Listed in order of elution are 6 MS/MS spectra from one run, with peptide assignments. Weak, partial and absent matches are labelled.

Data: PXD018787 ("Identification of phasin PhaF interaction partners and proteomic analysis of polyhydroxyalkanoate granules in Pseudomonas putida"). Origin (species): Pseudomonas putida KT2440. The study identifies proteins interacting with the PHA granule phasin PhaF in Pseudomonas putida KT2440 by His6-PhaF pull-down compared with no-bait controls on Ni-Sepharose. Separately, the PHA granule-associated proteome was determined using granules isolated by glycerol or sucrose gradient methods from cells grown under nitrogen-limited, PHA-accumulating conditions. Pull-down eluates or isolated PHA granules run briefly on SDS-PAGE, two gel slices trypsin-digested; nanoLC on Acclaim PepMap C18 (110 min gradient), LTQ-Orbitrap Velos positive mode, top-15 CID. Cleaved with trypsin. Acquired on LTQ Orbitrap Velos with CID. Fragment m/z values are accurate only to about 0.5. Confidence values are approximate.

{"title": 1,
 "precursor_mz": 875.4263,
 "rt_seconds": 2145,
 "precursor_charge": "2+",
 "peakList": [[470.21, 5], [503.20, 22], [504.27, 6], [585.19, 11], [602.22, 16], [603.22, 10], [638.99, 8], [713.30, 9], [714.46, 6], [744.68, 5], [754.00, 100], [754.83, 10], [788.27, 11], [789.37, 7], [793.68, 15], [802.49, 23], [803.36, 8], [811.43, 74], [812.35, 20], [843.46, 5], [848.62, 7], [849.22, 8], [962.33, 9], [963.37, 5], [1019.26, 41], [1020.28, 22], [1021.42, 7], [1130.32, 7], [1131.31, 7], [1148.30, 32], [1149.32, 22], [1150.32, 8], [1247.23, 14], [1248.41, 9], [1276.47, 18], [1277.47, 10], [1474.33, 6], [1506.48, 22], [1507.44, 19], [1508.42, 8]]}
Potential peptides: {"KN(+0.98)TEKEGSSWVGGIEK": "85%"}
Theoretical neutral mass: 1748.8581 Da | Explained intensity: 75% | Backbone bonds with an ion: 6 of 15
Ions assigned: y14^2 at 754.00, y15^2 at 811.43, y10 at 1019.26, y11 or b10 at 1148.30, b15^2 or y15-18^2 at 802.49, y14 at 1506.48, y10 M+1 at 1020.28, y5 at 503.20, y14 M+1 at 1507.44, y12 at 1276.47, y6 or b5 at 602.22, b11 at 1247.23, b7 or y7 at 788.27, b5-17 or y6-17 at 585.19, y12 M+1 at 1277.47, b11 M+1 at 1248.41, b6-18 at 713.30, y9 or b9 at 962.33, y12^2 at 638.99, y5 M+1 at 504.27, b14 at 1474.33, y14-18^2 at 744.68

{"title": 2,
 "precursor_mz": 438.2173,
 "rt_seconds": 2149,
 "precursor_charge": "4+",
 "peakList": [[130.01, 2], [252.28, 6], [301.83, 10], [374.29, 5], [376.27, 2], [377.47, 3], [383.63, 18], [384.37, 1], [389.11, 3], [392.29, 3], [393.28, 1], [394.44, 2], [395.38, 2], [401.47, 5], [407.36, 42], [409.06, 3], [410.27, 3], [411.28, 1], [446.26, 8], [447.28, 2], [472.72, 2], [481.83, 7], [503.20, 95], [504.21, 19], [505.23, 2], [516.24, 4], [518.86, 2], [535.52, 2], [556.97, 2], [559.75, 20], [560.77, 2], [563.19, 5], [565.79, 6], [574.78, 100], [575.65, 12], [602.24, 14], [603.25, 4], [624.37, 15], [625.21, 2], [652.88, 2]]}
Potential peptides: {"KN(+0.98)TEKEGSSWVGGIEK": "60%"}
Ions assigned: y11^2 or b10^2 at 574.78, y5 at 503.20, y5 M+1 at 504.21, b10^3 at 383.63, b11^2 at 624.37, y6 or b5 at 602.24, b5^2 or y6^2 at 301.83, y4 at 446.26, y3 at 389.11, y4 M+1 at 447.28

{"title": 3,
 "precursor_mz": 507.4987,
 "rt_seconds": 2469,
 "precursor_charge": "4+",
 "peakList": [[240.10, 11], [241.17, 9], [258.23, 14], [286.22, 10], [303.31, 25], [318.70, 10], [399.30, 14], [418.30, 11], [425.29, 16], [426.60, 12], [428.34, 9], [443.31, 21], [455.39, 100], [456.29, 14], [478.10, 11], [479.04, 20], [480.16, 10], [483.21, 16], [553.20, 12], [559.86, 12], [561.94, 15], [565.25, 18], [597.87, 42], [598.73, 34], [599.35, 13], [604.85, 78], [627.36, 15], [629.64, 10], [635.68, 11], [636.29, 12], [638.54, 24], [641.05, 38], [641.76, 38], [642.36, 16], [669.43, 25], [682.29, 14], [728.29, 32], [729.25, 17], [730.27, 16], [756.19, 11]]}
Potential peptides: {"DFPALRGEAFEEVFNER picked at isotope +1": "35%"}
Ions assigned: y4 at 565.25, b6-18 or b12^2 at 682.29, y10^2 at 635.68, y3 at 418.30

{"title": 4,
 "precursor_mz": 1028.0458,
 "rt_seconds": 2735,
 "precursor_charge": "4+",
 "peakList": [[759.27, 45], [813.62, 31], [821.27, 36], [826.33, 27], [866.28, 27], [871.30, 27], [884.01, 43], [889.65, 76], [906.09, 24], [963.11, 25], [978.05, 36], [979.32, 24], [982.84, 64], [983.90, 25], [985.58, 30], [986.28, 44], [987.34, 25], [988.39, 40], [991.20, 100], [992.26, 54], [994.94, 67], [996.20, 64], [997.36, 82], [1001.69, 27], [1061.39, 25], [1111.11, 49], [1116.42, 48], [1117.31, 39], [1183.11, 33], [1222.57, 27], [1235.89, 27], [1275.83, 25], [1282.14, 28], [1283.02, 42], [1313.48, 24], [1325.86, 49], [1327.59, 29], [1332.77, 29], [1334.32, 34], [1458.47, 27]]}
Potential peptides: unknown

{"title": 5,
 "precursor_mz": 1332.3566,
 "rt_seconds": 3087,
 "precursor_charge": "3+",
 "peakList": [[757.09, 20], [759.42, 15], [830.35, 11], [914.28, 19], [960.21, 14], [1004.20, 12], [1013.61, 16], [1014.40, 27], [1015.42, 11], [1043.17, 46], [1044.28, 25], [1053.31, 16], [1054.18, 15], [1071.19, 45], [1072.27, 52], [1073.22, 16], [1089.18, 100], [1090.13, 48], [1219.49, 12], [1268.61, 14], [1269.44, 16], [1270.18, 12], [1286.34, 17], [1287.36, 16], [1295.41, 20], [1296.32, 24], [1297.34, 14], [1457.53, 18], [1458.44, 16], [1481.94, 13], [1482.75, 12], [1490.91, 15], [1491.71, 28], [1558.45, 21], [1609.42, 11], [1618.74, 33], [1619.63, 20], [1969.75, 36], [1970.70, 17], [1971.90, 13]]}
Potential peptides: unidentified

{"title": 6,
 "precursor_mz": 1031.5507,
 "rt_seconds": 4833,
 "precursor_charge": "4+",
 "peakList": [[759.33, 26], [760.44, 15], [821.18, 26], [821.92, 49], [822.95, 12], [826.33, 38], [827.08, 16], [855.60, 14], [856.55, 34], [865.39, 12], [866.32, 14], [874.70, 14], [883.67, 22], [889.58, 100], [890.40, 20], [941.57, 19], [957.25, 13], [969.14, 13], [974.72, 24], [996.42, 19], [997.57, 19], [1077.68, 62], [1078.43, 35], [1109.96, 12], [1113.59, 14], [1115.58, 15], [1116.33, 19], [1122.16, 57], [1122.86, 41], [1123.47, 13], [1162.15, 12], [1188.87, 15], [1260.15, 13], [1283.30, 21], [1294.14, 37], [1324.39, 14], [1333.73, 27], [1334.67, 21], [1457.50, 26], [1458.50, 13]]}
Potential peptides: no reliable match